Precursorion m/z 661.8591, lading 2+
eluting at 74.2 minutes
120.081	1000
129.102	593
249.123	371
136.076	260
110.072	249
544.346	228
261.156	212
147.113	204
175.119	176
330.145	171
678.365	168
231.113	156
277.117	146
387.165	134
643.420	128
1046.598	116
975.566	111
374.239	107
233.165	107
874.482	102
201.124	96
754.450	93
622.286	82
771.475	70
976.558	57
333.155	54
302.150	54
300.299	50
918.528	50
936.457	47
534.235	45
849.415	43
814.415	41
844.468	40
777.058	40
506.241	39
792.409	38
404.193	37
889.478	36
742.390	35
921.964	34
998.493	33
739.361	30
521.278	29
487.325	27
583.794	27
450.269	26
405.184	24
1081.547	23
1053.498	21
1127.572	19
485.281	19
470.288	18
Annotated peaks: 147.113: y1, 261.156: y2, 374.239: y3, 487.325: y4, 544.346: y5, 643.420: y6, 771.475: y7, 918.528: y8, 975.566: y9, 1046.598: y10, 277.117: b2, 405.184: b4, 129.102: y1-H2O, 470.288: y4-NH3, 754.450: y7-NH3, 330.145: b3-H2O, 387.165: b4-H2O, 534.235: b5-H2O, 249.123: a2, 333.155: internal-GFQ, 404.193: internal-AGFQ, 120.081: F immonium
Possible identities: {"EFAGFQVGLLNK": "high, 99%"}
Modifications: none
Elemental formula: C62H95N15O17
Mass error: +0.5 ppm
Matched intensity: 64%
Neutral mass: 1321.704 Da
Order not fixed by the main ion series: E1-F2

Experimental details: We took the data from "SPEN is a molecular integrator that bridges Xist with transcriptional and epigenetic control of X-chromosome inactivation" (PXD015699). The material is from Mus musculus. Conditions of this sample: material: nuclear extract; extract: GFP-trap immunoprecipitate. Digestion: trypsin. The instrument was Q Exactive HF-X, and the fragmentation method was HCD.